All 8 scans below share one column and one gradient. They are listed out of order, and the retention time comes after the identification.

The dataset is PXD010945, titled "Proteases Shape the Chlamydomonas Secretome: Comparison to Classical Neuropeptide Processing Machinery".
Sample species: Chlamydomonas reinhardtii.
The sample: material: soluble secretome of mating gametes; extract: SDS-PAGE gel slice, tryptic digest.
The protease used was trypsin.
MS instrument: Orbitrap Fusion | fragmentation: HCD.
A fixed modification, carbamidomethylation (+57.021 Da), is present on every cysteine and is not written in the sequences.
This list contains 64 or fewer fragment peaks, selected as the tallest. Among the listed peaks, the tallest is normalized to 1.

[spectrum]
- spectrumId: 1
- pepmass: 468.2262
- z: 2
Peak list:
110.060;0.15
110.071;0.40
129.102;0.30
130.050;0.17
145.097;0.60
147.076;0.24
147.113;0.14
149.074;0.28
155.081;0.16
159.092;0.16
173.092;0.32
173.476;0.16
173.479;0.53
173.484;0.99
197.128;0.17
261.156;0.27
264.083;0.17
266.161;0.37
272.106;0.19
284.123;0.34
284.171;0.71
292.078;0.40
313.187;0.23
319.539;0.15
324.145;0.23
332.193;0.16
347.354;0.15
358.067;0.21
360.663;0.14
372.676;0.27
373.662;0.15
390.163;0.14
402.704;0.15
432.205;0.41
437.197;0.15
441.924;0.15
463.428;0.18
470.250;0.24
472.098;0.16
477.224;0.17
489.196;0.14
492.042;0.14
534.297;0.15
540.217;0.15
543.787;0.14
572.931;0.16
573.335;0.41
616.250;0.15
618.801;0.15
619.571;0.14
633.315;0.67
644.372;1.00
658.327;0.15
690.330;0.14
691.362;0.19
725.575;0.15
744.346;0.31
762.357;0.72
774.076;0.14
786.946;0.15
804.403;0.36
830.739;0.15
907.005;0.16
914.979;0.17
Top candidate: MCAGLAANK
Posterior probability: 95%
Peak identities: y(1)-H2O 129.102; y(1) 147.113; y(2) 261.156; a(2) 264.083; b(2) 292.078; y(3) 332.193; y(8) 2+ 402.704; y(6) 573.335; y(7) 644.372; y(8) 804.403
tR = 29.6 min

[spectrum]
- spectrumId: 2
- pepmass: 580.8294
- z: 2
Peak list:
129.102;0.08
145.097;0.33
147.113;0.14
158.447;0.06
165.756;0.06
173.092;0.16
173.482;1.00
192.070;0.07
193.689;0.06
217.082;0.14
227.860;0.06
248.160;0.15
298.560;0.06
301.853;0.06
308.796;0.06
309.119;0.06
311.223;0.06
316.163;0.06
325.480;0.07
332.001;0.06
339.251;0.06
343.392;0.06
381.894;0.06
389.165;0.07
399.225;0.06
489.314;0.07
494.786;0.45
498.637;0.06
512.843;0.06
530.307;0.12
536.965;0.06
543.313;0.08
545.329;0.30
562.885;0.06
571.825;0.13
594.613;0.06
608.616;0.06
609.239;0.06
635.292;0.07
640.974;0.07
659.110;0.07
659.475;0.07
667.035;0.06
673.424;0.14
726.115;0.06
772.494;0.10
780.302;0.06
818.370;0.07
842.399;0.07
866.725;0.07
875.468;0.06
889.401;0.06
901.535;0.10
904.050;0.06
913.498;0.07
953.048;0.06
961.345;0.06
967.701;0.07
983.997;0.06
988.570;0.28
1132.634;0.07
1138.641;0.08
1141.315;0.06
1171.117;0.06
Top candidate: TASEVKPTVTK
Posterior probability: 99%
Peak identities: y(1)-H2O 129.102; a(2) 145.097; y(1) 147.113; b(2) 173.092; y(2) 248.160; b(4) 389.165; PTVT internal 399.225; y(9) 2+ 494.786; y(10) 2+ 530.307; y(5) 545.329; precursor-H2O 2+ 571.825; y(6) 673.424; y(7) 772.494; y(8) 901.535; b(9) 913.498; y(9) 988.570
tR = 20.7 min

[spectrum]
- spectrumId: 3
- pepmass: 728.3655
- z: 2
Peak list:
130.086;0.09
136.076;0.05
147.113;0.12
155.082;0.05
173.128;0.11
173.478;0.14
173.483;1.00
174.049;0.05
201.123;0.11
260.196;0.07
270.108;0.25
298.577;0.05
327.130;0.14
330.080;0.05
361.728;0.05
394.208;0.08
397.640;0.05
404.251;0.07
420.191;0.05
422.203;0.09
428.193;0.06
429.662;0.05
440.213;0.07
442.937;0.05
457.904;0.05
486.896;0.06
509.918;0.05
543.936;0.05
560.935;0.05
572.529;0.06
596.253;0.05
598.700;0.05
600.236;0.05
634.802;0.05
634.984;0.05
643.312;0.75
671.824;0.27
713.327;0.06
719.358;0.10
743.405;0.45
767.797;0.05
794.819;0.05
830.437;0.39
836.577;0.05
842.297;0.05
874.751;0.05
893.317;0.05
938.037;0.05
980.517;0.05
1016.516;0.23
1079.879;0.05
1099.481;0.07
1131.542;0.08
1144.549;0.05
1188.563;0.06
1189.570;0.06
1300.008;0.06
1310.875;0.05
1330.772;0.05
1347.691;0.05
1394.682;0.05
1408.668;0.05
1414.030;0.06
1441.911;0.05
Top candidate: LGPGDWSPNQSGIK
Posterior probability: 99%
Peak identities: y(1)-NH3 130.086; y(1) 147.113; GP internal 155.082; y(2) 260.196; PGD internal 270.108; GPGD internal 327.130; y(4) 404.251; b(5)-H2O 422.203; b(5) 440.213; y(12)-NH3 2+ 634.802; y(12) 2+ 643.312; y(13) 2+ 671.824; b(7) 713.327; precursor-H2O 2+ 719.358; y(7) 743.405; y(8) 830.437; y(9) 1016.516; y(10) 1131.542; y(11) 1188.563; y(11) iso1 1189.570
tR = 71.0 min

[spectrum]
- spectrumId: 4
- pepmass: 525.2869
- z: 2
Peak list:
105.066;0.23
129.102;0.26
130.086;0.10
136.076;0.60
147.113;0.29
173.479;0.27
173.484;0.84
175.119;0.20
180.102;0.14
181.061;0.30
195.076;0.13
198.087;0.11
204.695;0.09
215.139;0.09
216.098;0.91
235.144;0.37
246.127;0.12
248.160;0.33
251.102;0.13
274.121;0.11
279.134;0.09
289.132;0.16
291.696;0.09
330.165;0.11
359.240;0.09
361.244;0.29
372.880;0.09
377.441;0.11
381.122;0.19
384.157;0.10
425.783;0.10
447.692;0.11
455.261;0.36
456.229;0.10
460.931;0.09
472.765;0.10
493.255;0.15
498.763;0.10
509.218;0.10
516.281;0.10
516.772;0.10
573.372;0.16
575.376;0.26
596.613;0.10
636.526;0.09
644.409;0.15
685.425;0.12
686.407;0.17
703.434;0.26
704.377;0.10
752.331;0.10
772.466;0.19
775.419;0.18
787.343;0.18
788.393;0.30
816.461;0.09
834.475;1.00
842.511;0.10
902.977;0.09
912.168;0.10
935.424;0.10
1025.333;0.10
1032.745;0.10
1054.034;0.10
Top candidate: SQMQTIITK
Posterior probability: 99%
Peak identities: y(1)-H2O 129.102; y(1)-NH3 130.086; y(1) 147.113; b(2)-H2O 198.087; b(2) 216.098; y(2) 248.160; y(3) 361.244; y(8)-H2O 2+ 472.765; precursor-H2O 2+ 516.281; precursor-NH3 2+ 516.772; y(5) 575.376; y(6)-H2O 685.425; y(6)-NH3 686.407; y(6) 703.434; y(7)-H2O 816.461; y(7) 834.475
tR = 48.5 min

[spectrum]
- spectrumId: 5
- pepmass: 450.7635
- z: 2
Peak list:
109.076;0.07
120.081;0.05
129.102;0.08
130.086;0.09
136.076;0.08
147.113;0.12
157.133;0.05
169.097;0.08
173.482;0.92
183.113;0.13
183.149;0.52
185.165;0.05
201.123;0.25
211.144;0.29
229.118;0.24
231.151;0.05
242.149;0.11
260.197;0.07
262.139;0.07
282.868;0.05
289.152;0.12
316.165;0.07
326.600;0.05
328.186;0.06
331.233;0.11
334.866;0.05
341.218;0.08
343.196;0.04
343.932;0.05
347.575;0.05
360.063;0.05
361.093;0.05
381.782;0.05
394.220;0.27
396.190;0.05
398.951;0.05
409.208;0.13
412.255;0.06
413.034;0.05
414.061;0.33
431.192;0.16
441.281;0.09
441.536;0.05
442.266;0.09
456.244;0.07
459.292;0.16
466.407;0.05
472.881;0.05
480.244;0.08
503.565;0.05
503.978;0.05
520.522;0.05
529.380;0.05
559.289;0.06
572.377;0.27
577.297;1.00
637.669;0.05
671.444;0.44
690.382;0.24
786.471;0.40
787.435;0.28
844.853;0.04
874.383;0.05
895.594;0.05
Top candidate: IPLPAFDK
Posterior probability: 99%
Peak identities: immonium F 120.081; y(1)-H2O 129.102; y(1)-NH3 130.086; y(1) 147.113; a(2) 183.149; b(2) 211.144; y(2) 262.139; y(5) 2+ 289.152; PAF internal 316.165; y(7) 2+ 394.220; y(3) 409.208; PAFD internal 431.192; y(4) 480.244; y(5)-H2O 559.289; y(5) 577.297; y(6) 690.382; y(7) 787.435
Likely also present: IDVIQALK/2 at m/z 450.28, with b(2) 229.118; y(2) 260.197; b(3) 328.186; y(3) 331.233; y(4) 459.292; y(5) 572.377; y(6) 671.444; y(7) 786.471
tR = 78.8 min

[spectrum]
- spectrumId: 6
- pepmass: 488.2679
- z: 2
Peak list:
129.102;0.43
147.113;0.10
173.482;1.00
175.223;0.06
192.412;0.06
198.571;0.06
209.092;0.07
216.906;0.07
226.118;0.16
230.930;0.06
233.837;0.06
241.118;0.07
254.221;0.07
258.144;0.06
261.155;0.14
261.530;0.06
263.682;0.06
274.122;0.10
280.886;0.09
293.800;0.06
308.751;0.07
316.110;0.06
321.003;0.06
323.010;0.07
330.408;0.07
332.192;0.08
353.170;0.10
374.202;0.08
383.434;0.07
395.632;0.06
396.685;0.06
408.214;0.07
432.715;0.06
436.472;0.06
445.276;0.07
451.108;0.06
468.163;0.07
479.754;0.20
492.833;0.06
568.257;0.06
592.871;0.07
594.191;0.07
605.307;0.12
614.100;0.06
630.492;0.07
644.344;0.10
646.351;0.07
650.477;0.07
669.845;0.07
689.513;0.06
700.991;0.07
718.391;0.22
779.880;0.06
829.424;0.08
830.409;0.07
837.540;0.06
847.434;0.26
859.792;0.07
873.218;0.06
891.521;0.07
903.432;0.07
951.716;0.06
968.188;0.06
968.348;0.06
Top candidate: KEICLANK
Posterior probability: 99%
Peak identities: y(1)-H2O 129.102; y(1) 147.113; b(2)-NH3 241.118; b(2) 258.144; y(2) 261.155; y(3) 332.192; y(4) 445.276; precursor-NH3 2+ 479.754; y(5) 605.307; b(5) 644.344; y(6) 718.391; b(7) 829.424; y(7)-NH3 830.409; y(7) 847.434
tR = 24.8 min

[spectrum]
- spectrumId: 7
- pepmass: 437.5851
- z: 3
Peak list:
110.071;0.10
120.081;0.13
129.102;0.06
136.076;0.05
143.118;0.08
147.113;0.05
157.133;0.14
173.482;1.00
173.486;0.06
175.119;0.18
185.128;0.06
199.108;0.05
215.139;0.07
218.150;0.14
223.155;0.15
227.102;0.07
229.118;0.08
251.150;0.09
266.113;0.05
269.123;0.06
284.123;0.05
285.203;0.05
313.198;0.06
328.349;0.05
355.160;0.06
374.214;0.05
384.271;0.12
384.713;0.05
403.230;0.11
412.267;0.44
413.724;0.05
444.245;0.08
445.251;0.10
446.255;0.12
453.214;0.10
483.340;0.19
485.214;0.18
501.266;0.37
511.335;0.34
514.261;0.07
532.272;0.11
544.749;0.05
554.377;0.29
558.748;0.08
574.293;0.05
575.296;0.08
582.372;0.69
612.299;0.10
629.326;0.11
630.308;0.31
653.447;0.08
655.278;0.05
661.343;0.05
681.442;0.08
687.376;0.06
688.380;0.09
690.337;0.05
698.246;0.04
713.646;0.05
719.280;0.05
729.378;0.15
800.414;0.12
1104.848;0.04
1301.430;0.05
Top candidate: RGVVVAVEGPEAK
Posterior probability: 99%
Peak identities: y(1)-H2O 129.102; y(1) 147.113; y(2) 218.150; EGP-H2O internal 266.113; EGP internal 284.123; a(3) 285.203; b(3) 313.198; GPEA internal 355.160; a(4) 384.271; b(4) 412.267; y(4) 444.245; a(5) 483.340; y(5) 501.266; b(5) 511.335; a(6) 554.377; b(6) 582.372; y(6)-H2O 612.299; y(6) 630.308; a(7) 653.447; b(7) 681.442; y(7) 729.378; y(8) 800.414
tR = 46.7 min

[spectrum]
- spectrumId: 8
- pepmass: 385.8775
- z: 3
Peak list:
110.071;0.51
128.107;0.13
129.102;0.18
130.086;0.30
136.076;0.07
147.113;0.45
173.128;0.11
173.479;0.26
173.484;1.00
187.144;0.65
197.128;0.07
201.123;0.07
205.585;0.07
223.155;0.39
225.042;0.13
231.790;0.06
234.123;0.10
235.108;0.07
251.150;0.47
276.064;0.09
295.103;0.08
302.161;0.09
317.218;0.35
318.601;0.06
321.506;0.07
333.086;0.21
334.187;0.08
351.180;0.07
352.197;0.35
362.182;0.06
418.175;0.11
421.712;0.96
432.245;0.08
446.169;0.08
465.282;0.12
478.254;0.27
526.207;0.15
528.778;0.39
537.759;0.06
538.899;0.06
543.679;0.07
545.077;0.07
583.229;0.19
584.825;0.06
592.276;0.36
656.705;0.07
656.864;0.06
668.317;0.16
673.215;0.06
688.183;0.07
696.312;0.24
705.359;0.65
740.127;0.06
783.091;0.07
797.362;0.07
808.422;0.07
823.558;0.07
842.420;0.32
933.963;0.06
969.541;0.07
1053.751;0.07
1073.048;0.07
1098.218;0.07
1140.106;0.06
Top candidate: VTLHICDGIK
Posterior probability: 99%
Peak identities: immonium H 110.071; y(1)-H2O 129.102; y(1)-NH3 130.086; y(1) 147.113; a(2) 173.128; b(2) 201.123; y(3) 317.218; CDG internal 333.086; TLH-H2O internal 334.187; TLH internal 352.197; y(7) 2+ 421.712; y(4) 432.245; ICDG internal 446.169; TLHI internal 465.282; y(8) 2+ 478.254; HICD internal 526.207; y(9) 2+ 528.778; y(5) 592.276; y(6) 705.359; y(7) 842.420
tR = 62.6 min